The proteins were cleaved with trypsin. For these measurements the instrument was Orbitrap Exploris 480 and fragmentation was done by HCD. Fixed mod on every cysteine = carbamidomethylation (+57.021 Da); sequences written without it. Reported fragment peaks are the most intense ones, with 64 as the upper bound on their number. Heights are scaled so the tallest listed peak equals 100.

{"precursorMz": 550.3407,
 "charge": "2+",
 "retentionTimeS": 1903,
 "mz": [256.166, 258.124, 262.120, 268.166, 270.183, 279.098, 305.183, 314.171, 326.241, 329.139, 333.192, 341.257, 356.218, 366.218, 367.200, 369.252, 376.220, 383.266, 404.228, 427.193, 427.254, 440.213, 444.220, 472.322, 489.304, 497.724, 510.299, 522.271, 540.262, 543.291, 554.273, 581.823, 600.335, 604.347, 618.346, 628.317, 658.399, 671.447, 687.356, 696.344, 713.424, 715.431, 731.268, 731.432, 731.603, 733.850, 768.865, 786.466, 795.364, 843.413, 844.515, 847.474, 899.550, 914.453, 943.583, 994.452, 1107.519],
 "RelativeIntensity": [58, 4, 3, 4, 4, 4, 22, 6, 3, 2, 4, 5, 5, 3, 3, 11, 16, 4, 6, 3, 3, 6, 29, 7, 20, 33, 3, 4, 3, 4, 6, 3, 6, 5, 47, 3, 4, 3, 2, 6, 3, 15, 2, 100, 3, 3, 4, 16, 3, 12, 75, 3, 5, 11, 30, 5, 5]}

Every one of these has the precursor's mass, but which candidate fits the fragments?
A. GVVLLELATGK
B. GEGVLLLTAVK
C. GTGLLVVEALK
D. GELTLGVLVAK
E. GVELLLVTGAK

Best fit: A

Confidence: 0.99
Marked peaks: 256.166 [b3+]; 305.183 [y3+]; 314.171 [int. ELA]; 326.241 [int. VLL]; 341.257 [a4+]; 356.218 [int. LLE]; 366.218 [y7++]; 369.252 [b4+]; 376.220 [y4+]; 427.254 [int. LELA]; 489.304 [y5+]; 600.335 [y6-H2O+]; 618.346 [y6+]; 713.424 [y7-H2O+]; 731.432 [y7+]; 844.515 [y8+]; 943.583 [y9+]